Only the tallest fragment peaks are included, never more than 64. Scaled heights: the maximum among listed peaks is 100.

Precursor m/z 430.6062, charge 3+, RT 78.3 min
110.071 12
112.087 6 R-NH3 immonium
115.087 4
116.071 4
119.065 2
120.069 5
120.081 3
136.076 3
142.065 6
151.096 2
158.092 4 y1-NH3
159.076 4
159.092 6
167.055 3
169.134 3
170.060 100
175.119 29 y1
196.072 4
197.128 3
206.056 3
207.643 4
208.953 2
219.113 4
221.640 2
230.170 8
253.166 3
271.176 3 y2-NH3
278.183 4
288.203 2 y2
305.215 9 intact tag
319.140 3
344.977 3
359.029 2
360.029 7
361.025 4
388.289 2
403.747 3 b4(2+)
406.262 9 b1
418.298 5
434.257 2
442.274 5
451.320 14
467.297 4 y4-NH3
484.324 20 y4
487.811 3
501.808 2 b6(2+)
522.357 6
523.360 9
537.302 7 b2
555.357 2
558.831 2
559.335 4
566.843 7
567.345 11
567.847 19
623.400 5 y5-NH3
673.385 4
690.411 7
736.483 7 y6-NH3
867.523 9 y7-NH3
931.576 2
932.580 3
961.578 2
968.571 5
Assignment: (tmtpro)-TMLRPVLR - 0.99
Share of listed intensity explained: 27%; Bond coverage: 5 of 7; Source protein: Rho guanine nucleotide exchange factor 1 (ARHGEF1, Q92888); Location: 702-709; Neutral mass: 1288.797 Da

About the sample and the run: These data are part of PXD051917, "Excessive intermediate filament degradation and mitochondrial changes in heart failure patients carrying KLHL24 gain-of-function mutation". Species of origin: Homo sapiens. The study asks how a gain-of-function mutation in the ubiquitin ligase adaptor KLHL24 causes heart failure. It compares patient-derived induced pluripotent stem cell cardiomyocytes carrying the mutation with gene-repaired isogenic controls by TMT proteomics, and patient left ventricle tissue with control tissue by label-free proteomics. Proteins were digested with trypsin. Acquisition: HCD on Orbitrap Exploris 480.